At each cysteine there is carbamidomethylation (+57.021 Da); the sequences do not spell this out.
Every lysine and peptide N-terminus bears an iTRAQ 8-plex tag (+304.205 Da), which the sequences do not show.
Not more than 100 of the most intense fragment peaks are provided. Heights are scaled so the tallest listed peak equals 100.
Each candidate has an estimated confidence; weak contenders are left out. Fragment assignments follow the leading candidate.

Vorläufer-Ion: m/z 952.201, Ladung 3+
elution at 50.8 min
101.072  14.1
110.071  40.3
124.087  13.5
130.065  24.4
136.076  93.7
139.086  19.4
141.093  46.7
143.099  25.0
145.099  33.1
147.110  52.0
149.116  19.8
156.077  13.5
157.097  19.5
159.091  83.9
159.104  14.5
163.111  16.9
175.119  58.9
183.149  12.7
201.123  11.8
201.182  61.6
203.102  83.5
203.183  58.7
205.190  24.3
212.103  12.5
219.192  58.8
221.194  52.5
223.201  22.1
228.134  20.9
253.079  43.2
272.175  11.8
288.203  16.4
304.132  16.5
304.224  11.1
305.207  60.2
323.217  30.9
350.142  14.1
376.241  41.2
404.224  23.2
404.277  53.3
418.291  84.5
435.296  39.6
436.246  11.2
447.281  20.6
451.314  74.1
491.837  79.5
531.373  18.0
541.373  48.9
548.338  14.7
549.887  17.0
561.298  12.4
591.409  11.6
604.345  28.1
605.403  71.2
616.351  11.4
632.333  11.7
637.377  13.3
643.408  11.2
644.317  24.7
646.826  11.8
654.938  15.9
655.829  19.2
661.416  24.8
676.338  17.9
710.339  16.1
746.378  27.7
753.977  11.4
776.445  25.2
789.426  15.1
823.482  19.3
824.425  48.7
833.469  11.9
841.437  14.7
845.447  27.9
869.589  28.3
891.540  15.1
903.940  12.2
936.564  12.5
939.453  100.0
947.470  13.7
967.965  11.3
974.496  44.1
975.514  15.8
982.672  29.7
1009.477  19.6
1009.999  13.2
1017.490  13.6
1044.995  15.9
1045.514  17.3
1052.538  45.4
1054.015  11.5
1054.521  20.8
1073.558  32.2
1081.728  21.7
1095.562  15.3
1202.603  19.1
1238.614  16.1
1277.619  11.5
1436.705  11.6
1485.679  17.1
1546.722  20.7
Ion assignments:
175.12,y1
561.30,y5
632.33,y6
746.38,y7
845.45,y8
974.50,y9
1073.56,y10
1202.60,y11
1546.72,y14
869.59,b5
435.30,b5^2+
982.67,b6
491.84,b6^2+
1081.73,b7
541.37,b7^2+
605.40,b8^2+
654.94,b9^2+
753.98,b11-H2O^2+
101.07,imm. Q
Peptide call: RVPVIIVQVSEQEVEVNAGETVR
Confidence: confident, 99%
Mods: only the fixed ones; Theoretical neutral mass: 2853.5867 Da; Bonds covered: 13 of 22; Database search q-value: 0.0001; Taxon: Penaeus vannamei; Residues whose order the peaks leave open: R1-I5, S10-Q12, G19-V22

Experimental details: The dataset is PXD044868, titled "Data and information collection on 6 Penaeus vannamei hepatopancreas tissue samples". Organism(s): Penaeus vannamei. Conditions of this sample: material: hepatopancreas; treatment: white spot syndrome virus infection; time: 12 h post infection. Proteins were digested with trypsin. Measurements were performed with Q Exactive HF as the instrument.